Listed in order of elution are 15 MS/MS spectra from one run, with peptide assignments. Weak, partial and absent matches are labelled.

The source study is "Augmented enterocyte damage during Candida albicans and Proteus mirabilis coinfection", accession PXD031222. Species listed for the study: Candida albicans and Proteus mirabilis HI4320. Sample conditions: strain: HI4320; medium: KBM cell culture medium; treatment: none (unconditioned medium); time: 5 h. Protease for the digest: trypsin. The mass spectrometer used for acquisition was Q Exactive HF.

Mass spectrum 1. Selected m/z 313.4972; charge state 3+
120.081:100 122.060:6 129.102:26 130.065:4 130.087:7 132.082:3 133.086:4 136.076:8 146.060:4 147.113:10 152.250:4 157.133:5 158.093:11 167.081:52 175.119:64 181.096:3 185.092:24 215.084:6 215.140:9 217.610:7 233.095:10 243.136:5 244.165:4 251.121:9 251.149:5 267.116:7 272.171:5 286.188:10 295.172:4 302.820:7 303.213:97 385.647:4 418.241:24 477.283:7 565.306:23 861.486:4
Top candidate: LEMFDKR, 0.99
Precursor error: +0.7 ppm | Explained intensity: 59% | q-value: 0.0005 | Source protein: Asparagine--tRNA ligase (asnS, B4EVB9) | Species: Proteus mirabilis | Residues the ladder does not order: L1-E2
Fragment matches:
120.081 100 F immonium
122.060 6 ?
129.102 26 ?
130.065 4 ?
130.087 7 ?
132.082 3 ?
133.086 4 ?
136.076 8 ?
146.060 4 ?
147.113 10 ?
152.250 4 ?
157.133 5 ?
158.093 11 y1-NH3
167.081 52 ?
175.119 64 y1
181.096 3 ?
185.092 24 ?
215.084 6 ?
215.140 9 a2
217.610 7 ?
233.095 10 ?
243.136 5 b2
244.165 4 ?
251.121 9 ?
251.149 5 ?
267.116 7 ?
272.171 5 ?
286.188 10 y2-NH3
295.172 4 ?
302.820 7 ?
303.213 97 y2
385.647 4 ?
418.241 24 y3
477.283 7 ?
565.306 23 y4
861.486 4 ?

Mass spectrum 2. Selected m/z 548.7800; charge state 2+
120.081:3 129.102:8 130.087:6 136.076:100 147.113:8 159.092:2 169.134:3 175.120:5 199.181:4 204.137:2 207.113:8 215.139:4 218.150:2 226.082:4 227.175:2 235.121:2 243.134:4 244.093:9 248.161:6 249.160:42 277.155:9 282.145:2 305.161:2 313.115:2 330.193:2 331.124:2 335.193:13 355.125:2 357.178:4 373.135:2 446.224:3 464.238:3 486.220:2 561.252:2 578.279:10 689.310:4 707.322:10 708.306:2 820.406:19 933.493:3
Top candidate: YLLENESTK, 0.99
Precursor error: +0.6 ppm | Explained intensity: 89% | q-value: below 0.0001 | Source protein: Aminotransferase (aspC, B4EVB7) | Species: Proteus mirabilis | Residues the ladder does not order: none
Fragment matches:
120.081 3 ?
129.102 8 y1-H2O
130.087 6 y1-NH3
136.076 100 Y immonium
147.113 8 y1
159.092 2 ?
169.134 3 ?
175.120 5 ?
199.181 4 LL-CO internal
204.137 2 ?
207.113 8 ?
215.139 4 LE-CO internal
218.150 2 ?
226.082 4 EN-H2O internal
227.175 2 LL internal
235.121 2 ?
243.134 4 LE internal
244.093 9 EN internal
248.161 6 y2
249.160 42 a2
277.155 9 b2
282.145 2 ?
305.161 2 ?
313.115 2 NES-H2O internal
330.193 2 ?
331.124 2 NES internal
335.193 13 y3
355.125 2 ENE-H2O internal
357.178 4 LEN internal
373.135 2 ENE internal
446.224 3 y4-H2O
464.238 3 y4
486.220 2 LENE internal
561.252 2 y5-NH3
578.279 10 y5
689.310 4 y6-H2O
707.322 10 y6
708.306 2 ?
820.406 19 y7
933.493 3 y8

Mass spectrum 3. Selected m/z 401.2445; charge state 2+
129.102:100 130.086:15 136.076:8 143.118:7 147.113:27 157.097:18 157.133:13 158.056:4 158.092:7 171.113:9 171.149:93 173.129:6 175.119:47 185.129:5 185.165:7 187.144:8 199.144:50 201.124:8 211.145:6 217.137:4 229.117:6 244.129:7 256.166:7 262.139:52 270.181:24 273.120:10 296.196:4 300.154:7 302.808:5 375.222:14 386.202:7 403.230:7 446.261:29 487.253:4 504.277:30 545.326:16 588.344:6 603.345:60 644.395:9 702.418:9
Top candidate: VVVTLDR, 0.99
Precursor error: -1.4 ppm | Explained intensity: 46% | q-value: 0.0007 | Source protein: Beta-ketoacyl-[acyl-carrier-protein] synthase III (fabH, B4ETC7) | Species: Proteus mirabilis | Residues the ladder does not order: L5-D6
Fragment matches:
129.102 100 ?
130.086 15 ?
136.076 8 ?
143.118 7 ?
147.113 27 ?
157.097 18 ?
157.133 13 ?
158.056 4 ?
158.092 7 y1-NH3
171.113 9 ?
171.149 93 a2
173.129 6 VT-CO internal
175.119 47 y1
185.129 5 ?
185.165 7 ?
187.144 8 ?
199.144 50 b2
201.124 8 VT internal
211.145 6 ?
217.137 4 ?
229.117 6 LD internal
244.129 7 y4-NH3²⁺
256.166 7 ?
262.139 52 ?
270.181 24 ?
273.120 10 y2-NH3
296.196 4 ?
300.154 7 ?
302.808 5 ?
375.222 14 ?
386.202 7 y3-NH3
403.230 7 y3
446.261 29 ?
487.253 4 y4-NH3
504.277 30 y4
545.326 16 ?
588.344 6 ?
603.345 60 y5
644.395 9 ?
702.418 9 y6

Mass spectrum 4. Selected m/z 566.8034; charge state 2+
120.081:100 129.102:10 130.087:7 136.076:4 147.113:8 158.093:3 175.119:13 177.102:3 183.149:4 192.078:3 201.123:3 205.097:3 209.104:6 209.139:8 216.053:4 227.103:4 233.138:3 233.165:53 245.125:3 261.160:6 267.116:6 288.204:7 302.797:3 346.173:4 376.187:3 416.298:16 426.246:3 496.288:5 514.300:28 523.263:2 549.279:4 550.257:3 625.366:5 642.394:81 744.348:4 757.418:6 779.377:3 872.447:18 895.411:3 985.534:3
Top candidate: FIDDPELRK, 0.99
Precursor error: -0.2 ppm | Explained intensity: 72% | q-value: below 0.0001 | Source protein: DNA topoisomerase (traE, B1VJ64) | Species: Proteus mirabilis | Residues the ladder does not order: P5-E6, L7-R8
Fragment matches:
120.081 100 F immonium
129.102 10 y1-H2O
130.087 7 y1-NH3
136.076 4 ?
147.113 8 y1
158.093 3 ?
175.119 13 ?
177.102 3 ?
183.149 4 ?
192.078 3 ?
201.123 3 ?
205.097 3 ?
209.104 6 ?
209.139 8 ?
216.053 4 ?
227.103 4 PE internal
233.138 3 ?
233.165 53 a2
245.125 3 ?
261.160 6 b2
267.116 6 ?
288.204 7 ?
302.797 3 ?
346.173 4 ?
376.187 3 b3
416.298 16 y3
426.246 3 ?
496.288 5 PELR internal
514.300 28 ?
523.263 2 ?
549.279 4 ?
550.257 3 ?
625.366 5 y5-NH3
642.394 81 y5
744.348 4 ?
757.418 6 y6
779.377 3 ?
872.447 18 y7
895.411 3 ?
985.534 3 y8

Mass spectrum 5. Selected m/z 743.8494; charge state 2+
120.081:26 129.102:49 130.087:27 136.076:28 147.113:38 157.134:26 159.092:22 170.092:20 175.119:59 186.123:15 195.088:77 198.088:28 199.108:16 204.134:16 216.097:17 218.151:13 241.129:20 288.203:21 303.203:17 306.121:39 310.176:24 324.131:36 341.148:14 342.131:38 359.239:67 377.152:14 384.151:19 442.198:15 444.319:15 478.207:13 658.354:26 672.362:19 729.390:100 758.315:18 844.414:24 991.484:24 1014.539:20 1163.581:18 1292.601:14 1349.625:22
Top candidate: HGEATFDAPSDALR, 0.99
Precursor error: -0.4 ppm | Explained intensity: 54% | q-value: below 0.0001 | Source protein: Phosphohistidine phosphatase (sixA, B4EZH3) | Species: Proteus mirabilis | Residues the ladder does not order: A4-T5, P9-D11
Fragment matches:
120.081 26 F immonium
129.102 49 ?
130.087 27 ?
136.076 28 ?
147.113 38 ?
157.134 26 ?
159.092 22 ?
170.092 20 ?
175.119 59 y1
186.123 15 ?
195.088 77 b2
198.088 28 ?
199.108 16 ?
204.134 16 ?
216.097 17 ?
218.151 13 ?
241.129 20 ?
288.203 21 y2
303.203 17 ?
306.121 39 b3-H2O
310.176 24 ?
324.131 36 b3
341.148 14 ?
342.131 38 ?
359.239 67 y3
377.152 14 b4-H2O
384.151 19 ?
442.198 15 ?
444.319 15 ?
478.207 13 b5-H2O
658.354 26 y6
672.362 19 ?
729.390 100 y7
758.315 18 b7
844.414 24 y8
991.484 24 y9
1014.539 20 ?
1163.581 18 y11
1292.601 14 y12
1349.625 22 y13

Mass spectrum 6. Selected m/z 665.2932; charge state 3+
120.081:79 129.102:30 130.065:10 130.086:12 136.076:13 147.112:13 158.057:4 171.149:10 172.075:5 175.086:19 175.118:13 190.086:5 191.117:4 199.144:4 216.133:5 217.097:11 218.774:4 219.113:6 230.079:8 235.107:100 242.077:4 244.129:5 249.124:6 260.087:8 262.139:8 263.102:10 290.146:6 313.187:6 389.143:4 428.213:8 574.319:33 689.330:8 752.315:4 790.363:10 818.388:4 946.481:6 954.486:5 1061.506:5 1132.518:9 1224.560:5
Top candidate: DFDGSFTYDKEDPSKDK, 0.99
Precursor error: -0.6 ppm | Explained intensity: 71% | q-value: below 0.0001 | Source protein: Exported protein (PMI2119, B4F1C9) | Species: Proteus mirabilis | Residues the ladder does not order: D1-F2, D3-T7, E11-D12, P13-K15
Fragment matches:
120.081 79 F immonium
129.102 30 y1-H2O
130.065 10 ?
130.086 12 y1-NH3
136.076 13 Y immonium
147.112 13 y1
158.057 4 ?
171.149 10 ?
172.075 5 ?
175.086 19 ?
175.118 13 ?
190.086 5 ?
191.117 4 ?
199.144 4 ?
216.133 5 SK internal
217.097 11 ?
218.774 4 ?
219.113 6 ?
230.079 8 ?
235.107 100 a2
242.077 4 DGS-H2O internal
244.129 5 y2-H2O
249.124 6 FT internal
260.087 8 DGS internal
262.139 8 y2
263.102 10 b2
290.146 6 ?
313.187 6 PSK internal
389.143 4 ?
428.213 8 DPSK internal
574.319 33 y5
689.330 8 ?
752.315 4 ?
790.363 10 ?
818.388 4 y7
946.481 6 y8
954.486 5 ?
1061.506 5 y9
1132.518 9 ?
1224.560 5 y10

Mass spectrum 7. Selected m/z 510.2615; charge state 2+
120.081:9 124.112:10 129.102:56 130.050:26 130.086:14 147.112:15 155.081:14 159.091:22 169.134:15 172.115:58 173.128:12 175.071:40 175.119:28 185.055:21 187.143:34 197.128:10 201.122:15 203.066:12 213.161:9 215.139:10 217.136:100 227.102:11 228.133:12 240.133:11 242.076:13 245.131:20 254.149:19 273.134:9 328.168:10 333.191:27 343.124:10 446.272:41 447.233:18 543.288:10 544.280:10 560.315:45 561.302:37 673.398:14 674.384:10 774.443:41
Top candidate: DSGTVLNWK, 0.99
Precursor error: +0.1 ppm | Explained intensity: 34% | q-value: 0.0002 | Source protein: Thymidine phosphorylase (deoA, B4EWA3) | Species: Proteus mirabilis | Residues the ladder does not order: D1-S2, G3-V5
Fragment matches:
120.081 9 ?
124.112 10 ?
129.102 56 y1-H2O
130.050 26 ?
130.086 14 y1-NH3
147.112 15 y1
155.081 14 ?
159.091 22 W immonium
169.134 15 ?
172.115 58 ?
173.128 12 ?
175.071 40 a2
175.119 28 ?
185.055 21 b2-H2O
187.143 34 ?
197.128 10 ?
201.122 15 ?
203.066 12 b2
213.161 9 ?
215.139 10 ?
217.136 100 ?
227.102 11 ?
228.133 12 ?
240.133 11 ?
242.076 13 b3-H2O
245.131 20 ?
254.149 19 ?
273.134 9 ?
328.168 10 ?
333.191 27 y2
343.124 10 b4-H2O
446.272 41 ?
447.233 18 y3
543.288 10 y4-NH3
544.280 10 ?
560.315 45 y4
561.302 37 ?
673.398 14 ?
674.384 10 ?
774.443 41 ?

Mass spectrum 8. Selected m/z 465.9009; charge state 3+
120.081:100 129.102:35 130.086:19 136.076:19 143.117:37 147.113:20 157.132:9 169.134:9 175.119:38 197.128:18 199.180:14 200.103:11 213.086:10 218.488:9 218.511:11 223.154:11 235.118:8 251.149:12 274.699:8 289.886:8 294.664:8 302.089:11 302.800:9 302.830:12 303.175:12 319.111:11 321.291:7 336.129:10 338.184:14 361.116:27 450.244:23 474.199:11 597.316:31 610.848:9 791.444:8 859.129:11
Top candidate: KEDPDTLFFQR, 0.90
Precursor error: -1.5 ppm | Explained intensity: 33% | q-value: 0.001 | Source protein: Ubiquinone biosynthesis accessory factor UbiT (ubiT, B4F2L0) | Species: Proteus mirabilis | Residues the ladder does not order: K1-L7
Fragment matches:
120.081 100 F immonium
129.102 35 ?
130.086 19 ?
136.076 19 ?
143.117 37 ?
147.113 20 ?
157.132 9 ?
169.134 9 ?
175.119 38 y1
197.128 18 ?
199.180 14 ?
200.103 11 ?
213.086 10 ?
218.488 9 ?
218.511 11 ?
223.154 11 ?
235.118 8 ?
251.149 12 ?
274.699 8 ?
289.886 8 ?
294.664 8 ?
302.089 11 ?
302.800 9 ?
302.830 12 ?
303.175 12 y2
319.111 11 ?
321.291 7 ?
336.129 10 ?
338.184 14 ?
361.116 27 ?
450.244 23 y3
474.199 11 ?
597.316 31 y4
610.848 9 ?
791.444 8 ?
859.129 11 ?

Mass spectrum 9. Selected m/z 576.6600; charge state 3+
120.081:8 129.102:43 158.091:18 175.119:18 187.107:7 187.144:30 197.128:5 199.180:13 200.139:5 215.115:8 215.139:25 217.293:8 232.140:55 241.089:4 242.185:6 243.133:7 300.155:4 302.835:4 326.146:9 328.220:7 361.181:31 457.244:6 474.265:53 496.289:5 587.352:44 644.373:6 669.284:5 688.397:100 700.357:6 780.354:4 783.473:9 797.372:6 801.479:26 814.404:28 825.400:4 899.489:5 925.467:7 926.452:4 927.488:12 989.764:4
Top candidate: LKGNTGENLLTLLEGR, 0.98
Precursor error: +0.2 ppm | Explained intensity: 79% | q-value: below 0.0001 | Source protein: Small ribosomal subunit protein uS4 (rpsD, B4F1K8) | Species: Proteus mirabilis | Residues the ladder does not order: L1-K2, G3-E7
Fragment matches:
120.081 8 ?
129.102 43 ?
158.091 18 y1-NH3
175.119 18 y1
187.107 7 ?
187.144 30 LT-CO internal
197.128 5 LT-H2O internal
199.180 13 ?
200.139 5 ?
215.115 8 y2-NH3
215.139 25 LT internal
217.293 8 ?
232.140 55 y2
241.089 4 ?
242.185 6 b2
243.133 7 LE internal
300.155 4 LEG internal
302.835 4 ?
326.146 9 ?
328.220 7 LLT internal
361.181 31 y3
457.244 6 y4-NH3
474.265 53 y4
496.289 5 b5-H2O
587.352 44 y5
644.373 6 ?
669.284 5 ?
688.397 100 y6
700.357 6 b7
780.354 4 ?
783.473 9 y7-H2O
797.372 6 b8-NH3
801.479 26 y7
814.404 28 b8
825.400 4 ?
899.489 5 a9
925.467 7 ?
926.452 4 ?
927.488 12 b9
989.764 4 ?

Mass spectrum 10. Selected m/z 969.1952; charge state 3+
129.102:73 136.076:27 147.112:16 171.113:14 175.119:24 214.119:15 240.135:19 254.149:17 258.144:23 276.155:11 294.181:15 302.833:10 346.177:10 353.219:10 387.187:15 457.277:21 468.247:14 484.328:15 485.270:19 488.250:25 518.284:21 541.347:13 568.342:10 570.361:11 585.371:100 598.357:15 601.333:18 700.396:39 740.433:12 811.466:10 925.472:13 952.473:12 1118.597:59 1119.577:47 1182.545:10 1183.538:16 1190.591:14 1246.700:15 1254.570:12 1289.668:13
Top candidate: KENIIAAAQSGASGYVVKPFTAAILEEK, 0.90
Precursor error: +1.4 ppm | Explained intensity: 53% | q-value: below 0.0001 | Source protein: Chemotaxis protein CheY (cheY, B4EYP7) | Species: Proteus mirabilis | Residues the ladder does not order: K1-E2, N3-I4, Q9-V17, P19-I24, L25-E26
Fragment matches:
129.102 73 y1-H2O
136.076 27 Y immonium
147.112 16 y1
171.113 14 ?
175.119 24 ?
214.119 15 AAA internal
240.135 19 b2-H2O
254.149 17 ?
258.144 23 b2
276.155 11 y2
294.181 15 ?
302.833 10 ?
346.177 10 PFT internal
353.219 10 ?
387.187 15 y3-H2O
457.277 21 a4
468.247 14 b4-NH3
484.328 15 ?
485.270 19 b4
488.250 25 PFTAA internal
518.284 21 y4
541.347 13 ?
568.342 10 ?
570.361 11 a5
585.371 100 ?
598.357 15 b5
601.333 18 PFTAAI internal
700.396 39 ?
740.433 12 b7
811.466 10 b8
925.472 13 ?
952.473 12 ?
1118.597 59 y10
1119.577 47 ?
1182.545 10 ?
1183.538 16 ?
1190.591 14 ?
1246.700 15 y11
1254.570 12 ?
1289.668 13 ?

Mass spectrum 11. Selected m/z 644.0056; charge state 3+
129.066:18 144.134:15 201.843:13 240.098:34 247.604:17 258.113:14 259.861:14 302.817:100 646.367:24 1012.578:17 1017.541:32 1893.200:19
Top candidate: EQVETNLVNSGLWTALR, 0.60
Fragment matches:
129.066 18 ?
144.134 15 ?
201.843 13 ?
240.098 34 b2-H2O
247.604 17 ?
258.113 14 b2
259.861 14 ?
302.817 100 ?
646.367 24 y5
1012.578 17 ?
1017.541 32 y9
1893.200 19 ?

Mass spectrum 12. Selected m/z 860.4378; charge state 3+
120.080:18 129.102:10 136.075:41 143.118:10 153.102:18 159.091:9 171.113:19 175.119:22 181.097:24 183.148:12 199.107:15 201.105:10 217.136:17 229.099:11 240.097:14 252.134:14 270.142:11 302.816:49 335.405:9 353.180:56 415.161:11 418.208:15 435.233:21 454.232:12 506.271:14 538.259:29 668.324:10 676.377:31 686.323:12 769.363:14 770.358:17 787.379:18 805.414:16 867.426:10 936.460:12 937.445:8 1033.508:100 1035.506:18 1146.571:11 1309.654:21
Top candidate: QQLNAMTPTATLYLPMEGLAPYR, 0.90
Precursor error: -0.3 ppm | Explained intensity: 75% | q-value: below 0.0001 | Source protein: Aminotransferase (tyrB, B4EYI8) | Species: Proteus mirabilis | Residues the ladder does not order: Q1-M6, P8-L12, Y13-L14, G18-L19, P21-Y22
Fragment matches:
120.080 18 ?
129.102 10 ?
136.075 41 Y immonium
143.118 10 GL-CO internal
153.102 18 ?
159.091 9 ?
171.113 19 GL internal
175.119 22 y1
181.097 24 TP-H2O internal
183.148 12 ?
199.107 15 TP internal
201.105 10 PM-CO internal
217.136 17 ?
229.099 11 PM internal
240.097 14 b2-NH3
252.134 14 PTA-H2O internal
270.142 11 PTA internal
302.816 49 ?
335.405 9 ?
353.180 56 b3-NH3
415.161 11 PMEG internal
418.208 15 y3-NH3
435.233 21 y3
454.232 12 ?
506.271 14 y4
538.259 29 b5-NH3
668.324 10 b6-H2O
676.377 31 y6
686.323 12 b6
769.363 14 b7-H2O
770.358 17 b7-NH3
787.379 18 b7
805.414 16 y7
867.426 10 ?
936.460 12 y8
937.445 8 ?
1033.508 100 y9
1035.506 18 ?
1146.571 11 ?
1309.654 21 y11

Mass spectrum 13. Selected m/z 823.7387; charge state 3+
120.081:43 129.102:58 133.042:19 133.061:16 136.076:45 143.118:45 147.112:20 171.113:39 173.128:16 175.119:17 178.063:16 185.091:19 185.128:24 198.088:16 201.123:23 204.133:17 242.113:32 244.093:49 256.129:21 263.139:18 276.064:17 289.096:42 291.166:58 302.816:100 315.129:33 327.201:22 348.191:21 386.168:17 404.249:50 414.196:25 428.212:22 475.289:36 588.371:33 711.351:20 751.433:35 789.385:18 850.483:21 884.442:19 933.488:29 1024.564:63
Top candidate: AVDQAELMADC(+57.02)QISSVYLALSGK, 0.90
Precursor error: +0.6 ppm | Explained intensity: 48% | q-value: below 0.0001 | Source protein: Cell division protein FtsA (ftsA, B4F107) | Species: Proteus mirabilis | Residues the ladder does not order: A1-V2, D3-Q4, A5-I13, S14-V16
Fragment matches:
120.081 43 ?
129.102 58 y1-H2O
133.042 19 C(cam) immonium
133.061 16 ?
136.076 45 Y immonium
143.118 45 a2
147.112 20 y1
171.113 39 b2
173.128 16 ?
175.119 17 ?
178.063 16 ?
185.091 19 ?
185.128 24 ?
198.088 16 ?
201.123 23 ?
204.133 17 y2
242.113 32 ?
244.093 49 ?
256.129 21 ?
263.139 18 ?
276.064 17 ?
289.096 42 ?
291.166 58 y3
302.816 100 ?
315.129 33 DQA internal
327.201 22 ?
348.191 21 YLA internal
386.168 17 ?
404.249 50 y4
414.196 25 b4
428.212 22 ?
475.289 36 y5
588.371 33 y6
711.351 20 ?
751.433 35 y7
789.385 18 ?
850.483 21 ?
884.442 19 ?
933.488 29 ?
1024.564 63 y10

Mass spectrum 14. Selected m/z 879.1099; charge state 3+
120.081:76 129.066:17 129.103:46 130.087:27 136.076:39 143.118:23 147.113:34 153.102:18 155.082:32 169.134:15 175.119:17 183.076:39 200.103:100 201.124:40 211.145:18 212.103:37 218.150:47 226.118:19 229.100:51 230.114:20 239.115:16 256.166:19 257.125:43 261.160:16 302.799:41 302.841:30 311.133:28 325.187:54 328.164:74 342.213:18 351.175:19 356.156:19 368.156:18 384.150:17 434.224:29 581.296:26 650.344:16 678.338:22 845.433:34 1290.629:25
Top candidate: AQQAGIPMVVNHVGGMFGLFFTDAK, 0.90
Precursor error: -0.3 ppm | Explained intensity: 61% | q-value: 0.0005 | Source protein: Glutamate-1-semialdehyde 2,1-aminomutase (hemL, B4EUE1) | Species: Proteus mirabilis | Residues the ladder does not order: A1-Q2, A4-V13, G14-F20, T22-D23
Fragment matches:
120.081 76 F immonium
129.066 17 AG internal
129.103 46 y1-H2O
130.087 27 y1-NH3
136.076 39 ?
143.118 23 ?
147.113 34 y1
153.102 18 ?
155.082 32 ?
169.134 15 ?
175.119 17 ?
183.076 39 b2-NH3
200.103 100 b2
201.124 40 y2-NH3
211.145 18 IP internal
212.103 37 ?
218.150 47 y2
226.118 19 ?
229.100 51 PM internal
230.114 20 ?
239.115 16 ?
256.166 19 ?
257.125 43 QQ internal
261.160 16 LF internal
302.799 41 ?
302.841 30 ?
311.133 28 b3-NH3
325.187 54 ?
328.164 74 b3
342.213 18 ?
351.175 19 VNH internal
356.156 19 ?
368.156 18 ?
384.150 17 ?
434.224 29 y4
581.296 26 y5
650.344 16 ?
678.338 22 PMVVNH internal
845.433 34 ?
1290.629 25 y12

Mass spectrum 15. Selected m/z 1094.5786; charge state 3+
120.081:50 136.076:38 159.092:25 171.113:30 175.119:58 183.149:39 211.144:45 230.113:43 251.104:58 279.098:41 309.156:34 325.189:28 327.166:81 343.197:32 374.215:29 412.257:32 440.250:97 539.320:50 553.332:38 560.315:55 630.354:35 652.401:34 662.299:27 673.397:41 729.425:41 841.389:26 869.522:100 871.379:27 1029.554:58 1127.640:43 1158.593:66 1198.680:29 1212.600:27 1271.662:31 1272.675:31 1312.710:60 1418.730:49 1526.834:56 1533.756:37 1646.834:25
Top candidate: LPTQLVIATFGDHELLDFLEC(+57.02)PVLSVAQR, 0.99
Precursor error: -0.8 ppm | Explained intensity: 69% | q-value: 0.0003 | Source protein: Fructose repressor (Catabolite repressor/activator) (LacI-family transcriptional regulator) (fruR, B4F121) | Species: Proteus mirabilis | Residues the ladder does not order: L1-P2, T3-Q4, I7-L15, P22-V23, S25-V26, A27-Q28
Fragment matches:
120.081 50 F immonium
136.076 38 ?
159.092 25 ?
171.113 30 VA internal
175.119 58 y1
183.149 39 a2
211.144 45 b2
230.113 43 TQ internal
251.104 58 ?
279.098 41 ?
309.156 34 PTQ-H2O internal
325.189 28 TQL-H2O internal
327.166 81 PTQ internal
343.197 32 TQL internal
374.215 29 y3
412.257 32 a4
440.250 97 b4
539.320 50 PTQLV internal
553.332 38 b5
560.315 55 y5
630.354 35 ?
652.401 34 b6
662.299 27 ?
673.397 41 y6
729.425 41 ?
841.389 26 ?
869.522 100 y8
871.379 27 ?
1029.554 58 y9
1127.640 43 ?
1158.593 66 y10
1198.680 29 ?
1212.600 27 ?
1271.662 31 y11
1272.675 31 y11 13C
1312.710 60 ?
1418.730 49 y12
1526.834 56 ?
1533.756 37 y13
1646.834 25 y14